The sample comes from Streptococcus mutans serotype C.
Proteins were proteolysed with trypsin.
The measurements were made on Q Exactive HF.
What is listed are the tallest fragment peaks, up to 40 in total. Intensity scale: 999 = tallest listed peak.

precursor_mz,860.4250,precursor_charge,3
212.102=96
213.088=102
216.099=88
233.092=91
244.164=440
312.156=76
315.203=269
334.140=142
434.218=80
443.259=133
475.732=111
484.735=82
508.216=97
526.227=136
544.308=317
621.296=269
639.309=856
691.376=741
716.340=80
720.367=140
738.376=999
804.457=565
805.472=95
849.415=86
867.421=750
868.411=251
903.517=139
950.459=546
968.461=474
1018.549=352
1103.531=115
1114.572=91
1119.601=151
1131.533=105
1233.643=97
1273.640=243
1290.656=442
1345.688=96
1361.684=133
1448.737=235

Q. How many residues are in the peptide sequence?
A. It has 24 residues.

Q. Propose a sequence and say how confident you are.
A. HTDATLVETYSAGNTDVIFTQAPK (confidence 0.99)

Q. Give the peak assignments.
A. internal NT at 216.099; y2 at 244.164; y3 at 315.203; b8^2+ at 434.218; y4 at 443.259; b9-H2O^2+ at 475.732; b9^2+ at 484.735; b5-H2O at 508.216; b5 at 526.227; y5 at 544.308; b6-H2O at 621.296; b6 at 639.309; y6 at 691.376; b7-H2O at 720.367; b7 at 738.376; y7 at 804.457; b8-H2O at 849.415; b8 at 867.421; y8 at 903.517; b9-H2O at 950.459; b9 at 968.461; y9 at 1018.549; a10 at 1103.531; y10 at 1119.601; b10 at 1131.533; y11 at 1233.643; y12-NH3 at 1273.640; y12 at 1290.656; y13 at 1361.684; y14 at 1448.737